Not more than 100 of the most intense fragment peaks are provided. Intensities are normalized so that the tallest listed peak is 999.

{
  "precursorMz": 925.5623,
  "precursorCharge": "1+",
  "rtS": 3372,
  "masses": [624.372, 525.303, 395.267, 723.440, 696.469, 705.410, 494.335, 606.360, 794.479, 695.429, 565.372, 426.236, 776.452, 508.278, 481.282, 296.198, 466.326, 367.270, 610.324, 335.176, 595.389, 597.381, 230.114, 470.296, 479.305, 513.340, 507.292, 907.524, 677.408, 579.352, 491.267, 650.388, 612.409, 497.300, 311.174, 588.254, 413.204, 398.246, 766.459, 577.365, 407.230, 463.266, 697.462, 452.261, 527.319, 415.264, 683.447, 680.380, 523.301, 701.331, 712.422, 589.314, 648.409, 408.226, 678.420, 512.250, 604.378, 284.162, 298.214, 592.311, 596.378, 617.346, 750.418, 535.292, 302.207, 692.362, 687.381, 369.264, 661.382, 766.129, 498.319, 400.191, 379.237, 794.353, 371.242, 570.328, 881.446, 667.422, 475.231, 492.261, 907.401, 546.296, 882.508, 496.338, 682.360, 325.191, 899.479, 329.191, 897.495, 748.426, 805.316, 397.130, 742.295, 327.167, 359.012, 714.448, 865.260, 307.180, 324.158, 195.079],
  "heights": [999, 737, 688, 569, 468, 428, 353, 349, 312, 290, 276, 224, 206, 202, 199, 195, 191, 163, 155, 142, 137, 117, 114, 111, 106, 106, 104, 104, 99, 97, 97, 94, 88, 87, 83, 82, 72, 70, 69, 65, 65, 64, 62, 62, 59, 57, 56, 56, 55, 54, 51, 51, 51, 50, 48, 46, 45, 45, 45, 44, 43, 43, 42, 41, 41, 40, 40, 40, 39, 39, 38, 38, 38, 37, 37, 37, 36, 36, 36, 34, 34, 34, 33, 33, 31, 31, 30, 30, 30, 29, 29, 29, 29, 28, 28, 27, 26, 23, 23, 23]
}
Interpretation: TQPVVVVAI
Estimated probability: 0.90
Formula: C43H76N10O12
Calculated monoisotopic mass: 924.5644 Da
Precursor error: -10.1 ppm
Share of listed intensity explained: 52%
Bonds covered: 7 of 8
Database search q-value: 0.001
Observed mass: 924.555 Da
Assignments: 230.11 is b2; 296.20 is internal-PVV; 298.21 is internal-VVV; 302.21 is y3; 325.19 is internal-QPV; 327.17 is b3; 395.27 is internal-PVVV; 398.25 is a4; 408.23 is b4-18; 426.24 is b4; 494.34 is internal-PVVVV; 507.29 is b5-18; 508.28 is b5-17; 525.30 is b5; 565.37 is internal-PVVVVA; 596.38 is a6; 606.36 is b6-18; 624.37 is b6; 696.47 is y7; 697.46 is y7 iso1; 723.44 is b7; 794.48 is b8

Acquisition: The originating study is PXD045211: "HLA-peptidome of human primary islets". The sample originates from Homo sapiens. No protease digestion was performed before the peptides were measured. The instrument was timsTOF SCP.